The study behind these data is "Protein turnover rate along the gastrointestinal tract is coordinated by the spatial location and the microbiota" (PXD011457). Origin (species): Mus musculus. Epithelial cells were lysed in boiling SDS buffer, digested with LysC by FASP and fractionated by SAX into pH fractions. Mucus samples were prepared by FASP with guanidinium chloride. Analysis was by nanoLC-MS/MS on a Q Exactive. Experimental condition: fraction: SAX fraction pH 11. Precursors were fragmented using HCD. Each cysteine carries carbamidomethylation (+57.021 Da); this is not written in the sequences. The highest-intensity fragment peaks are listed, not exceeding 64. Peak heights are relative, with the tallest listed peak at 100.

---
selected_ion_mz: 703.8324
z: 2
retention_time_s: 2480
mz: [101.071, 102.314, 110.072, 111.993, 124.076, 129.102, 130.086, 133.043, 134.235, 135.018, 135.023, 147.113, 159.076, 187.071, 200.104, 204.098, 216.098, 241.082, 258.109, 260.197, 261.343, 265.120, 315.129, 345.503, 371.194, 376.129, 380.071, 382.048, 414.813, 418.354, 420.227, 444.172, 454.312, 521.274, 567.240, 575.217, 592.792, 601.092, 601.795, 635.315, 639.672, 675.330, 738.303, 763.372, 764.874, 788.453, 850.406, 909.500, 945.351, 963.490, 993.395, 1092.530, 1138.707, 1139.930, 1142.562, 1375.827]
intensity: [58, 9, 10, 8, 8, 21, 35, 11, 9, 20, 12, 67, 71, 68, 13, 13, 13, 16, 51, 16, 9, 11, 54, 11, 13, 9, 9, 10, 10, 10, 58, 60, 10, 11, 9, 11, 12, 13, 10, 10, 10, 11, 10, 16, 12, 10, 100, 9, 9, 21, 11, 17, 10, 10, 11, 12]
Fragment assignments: 147.113: y1 | 260.197: y2 | 420.227: y3 | 521.274: y4 | 635.315: y5 | 763.372: y6 | 850.406: y7 | 963.490: y8 | 1092.530: y9 | 187.071: b2 | 315.129: b3 | 444.172: b4 | 129.102: y1-H2O | 130.086: y1-NH3 | 601.795: y10-H2O(2+) | 159.076: a2 | 200.104: AQ internal | 216.098: SQ internal | 258.109: QE internal | 371.194: QEL internal | 376.129: NTC internal | 101.071: immonium Q | 133.043: immonium C(cam)
Candidates, best first:
1. DAQELSQNTCIK [0.99]
Modifications: only the fixed ones
Molecular formula: C56H95N17O23S
Precursor mass error: -0.4 ppm
Intensity explained: 69%
Bond coverage: 10 of 11
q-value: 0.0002
Protein match: Nucleolar RNA helicase 2 (Ddx21, Q9JIK5)
Position in protein: 522-533
Measured neutral mass: 1405.650 Da
Residues the ladder does not order: D1-A2